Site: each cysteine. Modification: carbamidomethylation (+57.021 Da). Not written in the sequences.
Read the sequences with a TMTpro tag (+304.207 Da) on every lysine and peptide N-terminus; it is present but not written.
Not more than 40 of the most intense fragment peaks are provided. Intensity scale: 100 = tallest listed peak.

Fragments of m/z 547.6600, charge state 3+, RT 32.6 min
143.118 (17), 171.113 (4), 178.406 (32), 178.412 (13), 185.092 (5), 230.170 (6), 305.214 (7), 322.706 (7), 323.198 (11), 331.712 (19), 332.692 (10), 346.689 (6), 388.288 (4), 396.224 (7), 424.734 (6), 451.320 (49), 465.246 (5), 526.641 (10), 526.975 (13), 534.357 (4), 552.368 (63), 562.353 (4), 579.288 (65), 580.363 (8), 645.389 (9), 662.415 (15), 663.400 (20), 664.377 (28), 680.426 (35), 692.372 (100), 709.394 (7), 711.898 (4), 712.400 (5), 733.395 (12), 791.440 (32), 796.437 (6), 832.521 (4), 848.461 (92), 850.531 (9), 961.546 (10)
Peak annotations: int. GI-28 143.118, int. GI 171.113, intact tag 305.214, y3-18(2+) 331.712, y1 451.320, b1 465.246, y2-18 534.357, y2 552.368, b3 579.288, y3-18 662.415, y3-17 663.400, a4 664.377, y3 680.426, b4 692.372, b5 791.440, y5-18 832.521, b6 848.461, y5 850.531, b7 961.546
Rank 1: CGGIVGIQTK [99%]
Mods: only the fixed ones; Formula: C59[13C]14H127N15[15N]4O20S; Monoisotopic mass: 1639.9577 Da; Mass error: +0.3 ppm; Matched intensity: 76%; Backbone bonds with an ion: 8 of 9; Source protein: Gasdermin-E (GSDME, O60443); Precursor neutral mass: 1639.958 Da; Order not shown by the fragments: none

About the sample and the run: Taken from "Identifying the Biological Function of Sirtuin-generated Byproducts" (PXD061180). The origin of the sample is Homo sapiens. The sample: strain: HCT116; material: cell lysate; extract: soluble fraction after 48-58 °C heat gradient; multiplexed treatments: water control, O-acetyl-ADP-ribose, ADP-ribose, nicotinamide, NAD, AMP (1 mM each). Peptides were produced with trypsin as the protease. Data were collected with HCD fragmentation on Orbitrap Fusion Lumos.